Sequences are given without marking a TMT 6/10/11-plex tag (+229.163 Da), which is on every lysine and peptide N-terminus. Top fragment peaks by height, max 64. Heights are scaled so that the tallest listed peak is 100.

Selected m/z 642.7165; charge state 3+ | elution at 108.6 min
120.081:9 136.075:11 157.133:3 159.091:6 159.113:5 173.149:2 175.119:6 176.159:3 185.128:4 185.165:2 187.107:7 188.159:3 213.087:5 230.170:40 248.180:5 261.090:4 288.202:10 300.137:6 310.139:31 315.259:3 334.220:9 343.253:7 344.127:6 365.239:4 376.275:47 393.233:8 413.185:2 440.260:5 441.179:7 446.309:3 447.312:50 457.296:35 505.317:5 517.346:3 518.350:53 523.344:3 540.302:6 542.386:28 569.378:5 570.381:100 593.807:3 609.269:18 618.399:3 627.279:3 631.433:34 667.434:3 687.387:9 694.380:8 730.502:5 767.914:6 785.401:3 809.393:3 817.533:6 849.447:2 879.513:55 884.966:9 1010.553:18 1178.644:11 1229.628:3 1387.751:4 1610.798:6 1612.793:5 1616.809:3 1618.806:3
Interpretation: INIPPDMVSVLAAK
Probability: 99%
Modifications: only the fixed ones; Precursor error: -7.7 ppm; Matched intensity: 73%; Backbone bonds with an ion: 12 of 13; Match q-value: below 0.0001; Source protein: Nebulin (NEB, F6U1P4); Protein positions: 5509-5522; Species: Equus caballus; Order taken from the database: P5-D6
What each peak is:
- y1, 376.275
- y2, 447.312
- y3, 518.350
- y4, 631.433
- y5, 730.502
- y6, 817.533
- b1, 343.253
- b2, 457.296
- b3, 570.381
- b4, 667.434
- b6, 879.513
- b7, 1010.553
- b9-H2O, 1178.644
- a1, 315.259
- a3, 542.386
- LA-CO internal, 157.133
- VS-CO internal, 159.113
- LA internal, 185.128
- VS internal, 187.107
- PD internal, 213.087
- PPD internal, 310.139
- PDM internal, 344.127
- PPDM internal, 441.179
- PPDMVS internal, 627.279
- whole tag, 230.170

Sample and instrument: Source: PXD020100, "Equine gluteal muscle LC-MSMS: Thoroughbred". Species of origin: Equus caballus. The sample: strain: Thoroughbred; material: gluteus medius muscle; mixed groups: 5 RER-susceptible and 5 control horses in one TMT11 multiplex. The protease here was trypsin. Acquisition instrument: Q Exactive HF.